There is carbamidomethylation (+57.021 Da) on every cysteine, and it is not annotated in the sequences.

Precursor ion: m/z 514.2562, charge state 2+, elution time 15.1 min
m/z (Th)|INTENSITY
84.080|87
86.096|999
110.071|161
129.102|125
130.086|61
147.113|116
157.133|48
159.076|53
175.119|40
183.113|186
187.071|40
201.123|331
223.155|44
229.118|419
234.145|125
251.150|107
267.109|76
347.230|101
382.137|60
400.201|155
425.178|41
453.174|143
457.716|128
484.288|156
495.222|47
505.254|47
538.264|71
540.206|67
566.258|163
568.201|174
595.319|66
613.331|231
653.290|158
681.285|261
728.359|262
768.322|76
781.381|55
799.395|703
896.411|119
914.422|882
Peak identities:
- imm. K-NH3, 84.080
- imm. L/I, 86.096
- imm. H, 110.071
- y1-H2O, 129.102
- y1-NH3, 130.086
- y1, 147.113
- DA-CO internal, 159.076
- DA internal, 187.071
- a2, 201.123
- HL-CO internal, 223.155
- b2, 229.118
- y2, 234.145
- HL internal, 251.150
- EH internal, 267.109
- y3, 347.230
- DEH internal, 382.137
- y7++, 400.201
- ADEH internal, 453.174
- y8++, 457.716
- y4, 484.288
- DEHL internal, 495.222
- precursor-H2O++, 505.254
- y5-H2O, 595.319
- y5, 613.331
- a6, 653.290
- b6, 681.285
- y6, 728.359
- y7-H2O, 781.381
- y7, 799.395
- y8-H2O, 896.411
- y8, 914.422
Proposed peptide: LDADEHLSK (99%)
Matched intensity: 88%
From protein: Thioredoxin, putative (TGME49_209950, A0A125YN61)
Protein's organism: Toxoplasma gondii
Neutral mass: 1026.498 Da

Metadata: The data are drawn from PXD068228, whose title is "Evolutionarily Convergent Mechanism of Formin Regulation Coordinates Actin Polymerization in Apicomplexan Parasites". Origin (species): Toxoplasma gondii ME49. Sample conditions: strain: ME49; extract: in-gel tryptic digest. The protease here was trypsin. Mass spectrometer: Orbitrap Eclipse.